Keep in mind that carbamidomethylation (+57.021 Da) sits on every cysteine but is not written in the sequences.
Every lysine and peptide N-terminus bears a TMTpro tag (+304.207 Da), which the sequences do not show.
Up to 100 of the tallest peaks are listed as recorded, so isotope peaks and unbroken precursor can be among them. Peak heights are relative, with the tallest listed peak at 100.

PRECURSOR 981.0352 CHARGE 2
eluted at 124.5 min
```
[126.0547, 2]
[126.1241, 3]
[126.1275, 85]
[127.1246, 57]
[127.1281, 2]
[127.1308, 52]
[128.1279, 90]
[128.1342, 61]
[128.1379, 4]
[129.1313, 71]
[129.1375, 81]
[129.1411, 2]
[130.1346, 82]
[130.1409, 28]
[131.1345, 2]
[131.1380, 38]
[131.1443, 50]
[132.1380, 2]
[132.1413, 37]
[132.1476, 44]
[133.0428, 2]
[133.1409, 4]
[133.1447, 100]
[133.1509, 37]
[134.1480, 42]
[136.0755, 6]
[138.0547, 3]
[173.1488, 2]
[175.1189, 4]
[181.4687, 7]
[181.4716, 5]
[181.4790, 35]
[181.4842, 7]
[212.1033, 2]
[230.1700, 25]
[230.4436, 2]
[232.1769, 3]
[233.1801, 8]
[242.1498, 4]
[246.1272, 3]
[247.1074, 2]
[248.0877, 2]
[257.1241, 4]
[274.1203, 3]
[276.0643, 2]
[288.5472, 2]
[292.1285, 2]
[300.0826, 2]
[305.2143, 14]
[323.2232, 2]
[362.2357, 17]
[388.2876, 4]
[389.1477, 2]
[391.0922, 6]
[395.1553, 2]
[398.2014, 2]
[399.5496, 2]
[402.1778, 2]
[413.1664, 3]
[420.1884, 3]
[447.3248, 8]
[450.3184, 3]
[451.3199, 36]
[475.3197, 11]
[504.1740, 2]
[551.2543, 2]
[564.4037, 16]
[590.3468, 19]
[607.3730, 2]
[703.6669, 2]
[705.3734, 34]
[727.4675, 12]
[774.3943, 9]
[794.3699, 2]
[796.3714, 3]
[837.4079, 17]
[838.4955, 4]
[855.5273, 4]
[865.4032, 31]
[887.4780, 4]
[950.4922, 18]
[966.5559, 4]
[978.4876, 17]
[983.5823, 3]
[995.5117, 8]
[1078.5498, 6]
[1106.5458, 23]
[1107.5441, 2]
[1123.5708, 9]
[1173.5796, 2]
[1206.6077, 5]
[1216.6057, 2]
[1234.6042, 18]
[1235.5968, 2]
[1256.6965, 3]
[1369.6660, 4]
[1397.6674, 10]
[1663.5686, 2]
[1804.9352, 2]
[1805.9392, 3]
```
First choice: GLDDCLQQYIK
Match confidence: 99%
PTMs: only the fixed ones
Theoretical neutral mass: 1960.0585 Da
Error: -1.3 ppm
Matched intensity: 88%
Stretches of unproven order: none
Peak labels:
mz,ion
451.3199,y1
564.4037,y2
727.4675,y3
855.5273,y4
983.5823,y5
1256.6965,y7
362.2357,b1
475.3197,b2
590.3468,b3
705.3734,b4
865.4032,b5
978.4876,b6
1106.5458,b7
1234.6042,b8
1397.6674,b9
838.4955,y4-NH3
966.5559,y5-NH3
447.3248,a2
837.4079,a5
950.4922,a6
1078.5498,a7
1206.6077,a8
1369.6660,a9
242.1498,LQ internal
246.1272,CL-CO internal
257.1241,QQ internal
274.1203,CL internal
276.0643,DC internal
292.1285,QY internal
389.1477,DCL internal
391.0922,DDC internal
402.1778,CLQ internal
420.1884,QQY internal
504.1740,LDDC internal
133.0428,immonium C(cam)
136.0755,immonium Y
305.2143,whole tag
126.1241,tag reporter
126.1275,tag reporter
127.1246,tag reporter
127.1281,tag reporter
127.1308,tag reporter
128.1279,tag reporter
128.1342,tag reporter
128.1379,tag reporter
129.1313,tag reporter
129.1375,tag reporter
129.1411,tag reporter
130.1346,tag reporter
130.1409,tag reporter
131.1345,tag reporter
131.1380,tag reporter
131.1443,tag reporter
132.1380,tag reporter
132.1413,tag reporter
132.1476,tag reporter
133.1409,tag reporter
133.1447,tag reporter
133.1509,tag reporter
134.1480,tag reporter
1107.5441,b7 13C
1235.5968,b8 13C

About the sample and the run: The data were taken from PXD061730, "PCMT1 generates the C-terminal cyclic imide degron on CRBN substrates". Species in the dataset: Homo sapiens and Mus musculus. Protease for the digest: trypsin. Acquisition details: instrument Orbitrap Eclipse, fragmentation HCD.